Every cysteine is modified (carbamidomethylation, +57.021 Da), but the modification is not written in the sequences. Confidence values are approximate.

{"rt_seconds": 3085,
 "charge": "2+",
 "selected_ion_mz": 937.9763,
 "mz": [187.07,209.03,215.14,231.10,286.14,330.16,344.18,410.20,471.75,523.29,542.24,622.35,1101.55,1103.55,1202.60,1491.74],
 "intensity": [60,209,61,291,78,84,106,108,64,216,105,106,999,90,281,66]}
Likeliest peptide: TELTDLTPDDGGVTATLR 0.60
Observed mass: 1873.938 Da
Fragment assignments: 215.14 is internal-LT, 231.10 is b2, 344.18 is b3, 542.24 is b5-H2O, 1101.55 is y11, 1202.60 is y12

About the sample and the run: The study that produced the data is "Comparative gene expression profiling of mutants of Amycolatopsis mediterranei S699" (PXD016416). The sample derives from Amycolatopsis mediterranei S699. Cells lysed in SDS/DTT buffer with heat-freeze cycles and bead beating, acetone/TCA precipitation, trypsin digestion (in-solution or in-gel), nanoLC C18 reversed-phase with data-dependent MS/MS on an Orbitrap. Sample details: material: cells. Digestion protease: trypsin. The experiment used Q Exactive as its mass spectrometer.